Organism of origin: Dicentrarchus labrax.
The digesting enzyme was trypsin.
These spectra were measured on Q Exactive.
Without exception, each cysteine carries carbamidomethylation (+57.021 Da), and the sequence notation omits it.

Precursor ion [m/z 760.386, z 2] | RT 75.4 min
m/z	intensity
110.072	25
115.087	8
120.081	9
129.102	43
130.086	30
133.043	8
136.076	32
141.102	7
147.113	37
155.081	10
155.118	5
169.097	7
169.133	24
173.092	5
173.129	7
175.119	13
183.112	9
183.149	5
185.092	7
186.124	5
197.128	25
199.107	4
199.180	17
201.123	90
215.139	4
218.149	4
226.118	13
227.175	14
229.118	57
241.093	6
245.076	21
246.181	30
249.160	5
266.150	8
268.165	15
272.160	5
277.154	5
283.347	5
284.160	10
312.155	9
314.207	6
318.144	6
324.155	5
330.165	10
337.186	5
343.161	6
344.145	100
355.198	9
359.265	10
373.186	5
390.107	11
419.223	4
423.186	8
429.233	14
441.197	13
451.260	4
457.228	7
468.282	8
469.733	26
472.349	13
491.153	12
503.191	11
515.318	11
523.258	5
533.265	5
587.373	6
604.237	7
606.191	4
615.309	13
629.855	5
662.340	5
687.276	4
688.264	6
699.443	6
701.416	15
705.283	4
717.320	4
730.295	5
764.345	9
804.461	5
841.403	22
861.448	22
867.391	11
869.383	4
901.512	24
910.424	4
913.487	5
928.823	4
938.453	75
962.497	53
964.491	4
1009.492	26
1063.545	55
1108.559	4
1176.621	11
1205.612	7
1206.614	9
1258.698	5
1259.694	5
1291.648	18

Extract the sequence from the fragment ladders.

The precursor sits at m/z 760.386 with charge 2+, so the neutral mass is 1518.757 Da.

y ions read from the C-terminal end; the starting point is water plus a proton (19.018):
y1 147.113: +128.095 = K
y2 246.181: +99.068 = V
y3 359.265: +113.084 = L/I
y4 472.349: +113.084 = L/I
y5 587.373: +115.024 = D
y6 701.416: +114.043 = N
y7 861.448: +160.032 = C(+57.02)
y8 962.497: +101.049 = T
y9 1063.545: +101.048 = T
y10 1176.621: +113.076 = L/I
y11 1291.648: +115.027 = D
Subtract the last y ion from the whole peptide (MH+): 228.12 = possibly D + L/I, or E + V (order not shown)

b ions read from the N-terminal end; the starting point is a proton (1.007):
b2 229.118: +228.111 = possibly D + L/I, or E + V, or M + P (order not shown)
b3 344.145: +115.027 = D
b4 457.228: +113.083 = L/I

So far the sequence reads [228.111]DLTTCNDLLVK, with masses in place of the unread parts. I and L are not distinguished.

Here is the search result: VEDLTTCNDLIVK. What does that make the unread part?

228.111: VE, 228.111 by calculation
Total: 1518.760 Da calculated, 1518.757 Da from the precursor.

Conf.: 0.99
Interpreted peaks: 147.113 [y1 +K], 246.181 [y2 +V], 359.265 [y3 +I], 472.349 [y4 +L], 587.373 [y5 +D], 701.416 [y6 +N], 861.448 [y7 +C], 962.497 [y8 +T], 1063.545 [y9 +T], 1176.621 [y10 +L], 1291.648 [y11 +D], 229.118 [b2 +VE], 344.145 [b3 +D], 457.228 [b4 +L], 129.102 [y1-H2O], 130.086 [y1-NH3], 201.123 [a2], 429.233 [a4], 312.155 [internal-DLT-H2O], 330.165 [internal-DLT], 343.161 [internal-NDL], 390.107 [internal-CND], 491.153 [internal-TCND], 503.191 [internal-CNDL], 133.043 [C(cam) immonium]